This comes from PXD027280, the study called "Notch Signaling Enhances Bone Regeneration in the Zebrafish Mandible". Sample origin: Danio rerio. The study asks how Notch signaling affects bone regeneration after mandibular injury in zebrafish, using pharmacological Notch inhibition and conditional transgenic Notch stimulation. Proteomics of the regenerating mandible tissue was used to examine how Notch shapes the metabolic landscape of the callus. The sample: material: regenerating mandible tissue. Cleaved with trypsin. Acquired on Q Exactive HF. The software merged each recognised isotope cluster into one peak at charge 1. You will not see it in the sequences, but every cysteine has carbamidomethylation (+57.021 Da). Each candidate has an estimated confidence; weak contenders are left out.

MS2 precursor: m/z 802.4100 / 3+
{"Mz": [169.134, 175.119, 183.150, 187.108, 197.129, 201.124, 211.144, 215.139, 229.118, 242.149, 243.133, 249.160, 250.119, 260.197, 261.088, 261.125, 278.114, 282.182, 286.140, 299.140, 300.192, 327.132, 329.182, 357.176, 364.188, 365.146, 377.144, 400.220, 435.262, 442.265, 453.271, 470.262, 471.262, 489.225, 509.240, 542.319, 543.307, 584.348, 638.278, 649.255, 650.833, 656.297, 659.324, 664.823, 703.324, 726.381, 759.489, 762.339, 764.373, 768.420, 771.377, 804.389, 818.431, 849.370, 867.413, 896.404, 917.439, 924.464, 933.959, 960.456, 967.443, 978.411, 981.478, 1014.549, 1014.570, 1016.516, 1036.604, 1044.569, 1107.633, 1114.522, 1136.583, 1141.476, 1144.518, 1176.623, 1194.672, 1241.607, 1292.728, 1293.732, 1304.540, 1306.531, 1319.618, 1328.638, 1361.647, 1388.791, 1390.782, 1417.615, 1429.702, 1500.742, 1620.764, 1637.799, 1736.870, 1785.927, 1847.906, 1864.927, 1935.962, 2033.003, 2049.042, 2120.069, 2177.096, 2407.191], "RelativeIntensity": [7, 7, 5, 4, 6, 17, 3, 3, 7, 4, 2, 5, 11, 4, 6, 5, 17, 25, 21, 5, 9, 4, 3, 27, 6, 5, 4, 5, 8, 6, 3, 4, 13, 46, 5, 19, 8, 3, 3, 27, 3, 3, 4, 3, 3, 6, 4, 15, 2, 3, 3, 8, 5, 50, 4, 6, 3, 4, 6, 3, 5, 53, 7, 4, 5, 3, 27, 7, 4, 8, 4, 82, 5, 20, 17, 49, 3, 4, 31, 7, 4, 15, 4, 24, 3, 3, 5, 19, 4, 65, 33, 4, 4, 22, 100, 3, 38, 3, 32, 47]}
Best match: DLGAIAQVHAENGDIIAEEQRR
Posterior probability: 0.99
Modifications: none
Chemical formula: C100H165N33O36
Precursor mass error: -0.6 ppm
Share of listed intensity explained: 34%
Protein's organism: Danio rerio
Order not shown by the fragments: D1-L2, N12-D14, I15-R21
Matched peaks: 1935.962 y17, 1637.799 y14, 2049.042 y18, 1736.870 y15, 2177.096 y20, 357.176 b4, 1864.927 y16, 286.140 b3, 1500.742 y13, 201.124 a2, 175.119 y1, 229.118 b2, 442.265 a5, 1014.570 y8, 1429.702 y12, 1847.906 y16-NH3, 470.262 b5, 1620.764 y14-NH3, 242.149 LGA internal, 2120.069 y19, 768.420 b8, 650.833 y11^2+, 329.182 a4, 1016.516 y18-NH3^2+, 771.377 y6-NH3